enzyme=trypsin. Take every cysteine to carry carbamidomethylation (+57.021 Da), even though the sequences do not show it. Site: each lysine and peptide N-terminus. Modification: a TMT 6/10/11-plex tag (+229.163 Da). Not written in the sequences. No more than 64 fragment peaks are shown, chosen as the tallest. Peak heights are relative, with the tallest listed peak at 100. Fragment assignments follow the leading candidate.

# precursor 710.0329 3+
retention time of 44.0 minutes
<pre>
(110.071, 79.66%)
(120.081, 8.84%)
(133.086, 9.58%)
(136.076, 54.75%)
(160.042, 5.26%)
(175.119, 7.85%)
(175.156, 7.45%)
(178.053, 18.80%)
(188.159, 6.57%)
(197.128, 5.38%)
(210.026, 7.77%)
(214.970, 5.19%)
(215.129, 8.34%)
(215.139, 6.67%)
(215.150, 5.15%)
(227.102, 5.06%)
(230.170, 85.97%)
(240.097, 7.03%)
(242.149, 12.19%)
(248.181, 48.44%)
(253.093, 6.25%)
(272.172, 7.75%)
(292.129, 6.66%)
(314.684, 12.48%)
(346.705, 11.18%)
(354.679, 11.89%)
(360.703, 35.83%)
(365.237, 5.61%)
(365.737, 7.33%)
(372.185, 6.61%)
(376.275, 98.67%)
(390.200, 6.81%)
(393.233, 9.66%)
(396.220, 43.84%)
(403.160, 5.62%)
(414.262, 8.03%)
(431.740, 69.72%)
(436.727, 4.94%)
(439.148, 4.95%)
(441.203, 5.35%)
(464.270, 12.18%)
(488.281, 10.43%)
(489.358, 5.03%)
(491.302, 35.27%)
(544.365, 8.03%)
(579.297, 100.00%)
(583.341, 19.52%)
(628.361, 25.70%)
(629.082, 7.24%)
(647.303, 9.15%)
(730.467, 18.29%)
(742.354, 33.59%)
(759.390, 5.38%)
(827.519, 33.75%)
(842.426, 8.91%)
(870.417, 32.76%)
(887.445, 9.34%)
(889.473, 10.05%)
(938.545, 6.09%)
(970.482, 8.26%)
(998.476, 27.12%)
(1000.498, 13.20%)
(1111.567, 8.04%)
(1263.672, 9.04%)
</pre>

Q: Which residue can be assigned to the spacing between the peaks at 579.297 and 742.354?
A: With a residue mass of 163.063, tyrosine (Y) matches the gap of 163.057.

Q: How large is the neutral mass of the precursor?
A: 2127.077 Da, calculated as (m/z − 1.00728) × 3.

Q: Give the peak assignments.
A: b3+ 579.297; y1+ 376.275; whole tag 230.170; imm H 110.071; imm Y 136.076; y2+ 491.302; b4+ 742.354; b5+ 870.417; b6+ 998.476; y3+ 628.361; y6-NH3+ 1000.498; y3++ 314.684; int(QI) 242.149; b2+ 464.270; y5+ 889.473; b1+ 393.233; a5+ 842.426; imm F 120.081; a6+ 970.482; b7+ 1111.567; int(YQ) 292.129; int(HD) 253.093; a1+ 365.237; y5-NH3++ 436.727

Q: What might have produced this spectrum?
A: YADYQQIQFNHDK - confident

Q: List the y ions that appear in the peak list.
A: y1, y2, y3 and y5.

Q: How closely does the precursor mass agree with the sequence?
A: Taking 710.0336 as the calculated m/z, the error equals -1.0 ppm.

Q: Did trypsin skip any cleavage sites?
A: Missed cleavages: none.